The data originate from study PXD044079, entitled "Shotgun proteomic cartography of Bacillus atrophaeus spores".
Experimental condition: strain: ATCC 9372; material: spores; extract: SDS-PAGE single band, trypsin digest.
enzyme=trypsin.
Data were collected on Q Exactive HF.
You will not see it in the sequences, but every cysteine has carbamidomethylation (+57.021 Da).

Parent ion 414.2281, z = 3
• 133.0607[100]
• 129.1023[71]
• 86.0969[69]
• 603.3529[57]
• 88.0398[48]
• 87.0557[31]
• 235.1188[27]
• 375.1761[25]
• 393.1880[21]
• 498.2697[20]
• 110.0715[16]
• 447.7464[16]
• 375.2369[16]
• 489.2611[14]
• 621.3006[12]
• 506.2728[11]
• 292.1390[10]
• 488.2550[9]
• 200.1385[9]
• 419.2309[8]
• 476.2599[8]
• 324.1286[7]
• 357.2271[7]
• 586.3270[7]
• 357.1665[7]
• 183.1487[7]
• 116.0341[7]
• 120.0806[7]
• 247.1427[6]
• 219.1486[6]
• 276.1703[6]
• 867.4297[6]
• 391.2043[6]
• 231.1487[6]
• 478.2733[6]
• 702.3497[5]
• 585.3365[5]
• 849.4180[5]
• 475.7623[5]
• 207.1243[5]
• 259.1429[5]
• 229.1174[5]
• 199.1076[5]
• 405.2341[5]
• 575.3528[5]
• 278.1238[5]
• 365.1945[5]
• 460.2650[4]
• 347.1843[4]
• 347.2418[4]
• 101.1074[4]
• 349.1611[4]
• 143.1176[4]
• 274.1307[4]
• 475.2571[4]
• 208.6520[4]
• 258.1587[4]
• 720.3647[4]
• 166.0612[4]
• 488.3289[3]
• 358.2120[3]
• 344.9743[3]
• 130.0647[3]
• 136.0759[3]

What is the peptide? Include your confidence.
KFVIDPHGTLN, confident, 99%

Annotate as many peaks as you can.
133.0607 is y1 | 276.1703 is b2 | 375.2369 is b3 | 488.3289 is b4 | 603.3529 is b5 | 419.2309 is b7^2 | 447.7464 is b8^2 | 498.2697 is b9^2 | 116.0341 is y1-NH3 | 229.1174 is y2-NH3 | 621.3006 is y6-NH3 | 849.4180 is y8-NH3 | 258.1587 is b2-H2O | 259.1429 is b2-NH3 | 357.2271 is b3-H2O | 358.2120 is b3-NH3 | 585.3365 is b5-H2O | 586.3270 is b5-NH3 | 489.2611 is b9-H2O^2 | 101.1074 is a1 | 347.2418 is a3 | 575.3528 is a5 | 207.1243 is internal-PH-CO | 219.1486 is internal-FV-CO | 235.1188 is internal-PH | 247.1427 is internal-FV | 292.1390 is internal-PHG | 393.1880 is internal-PHGT | 475.2571 is internal-FVID | 506.2728 is internal-PHGTL | 86.0969 is L/I immonium | 87.0557 is N immonium | 88.0398 is D immonium | 110.0715 is H immonium | 120.0806 is F immonium

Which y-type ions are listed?
y1.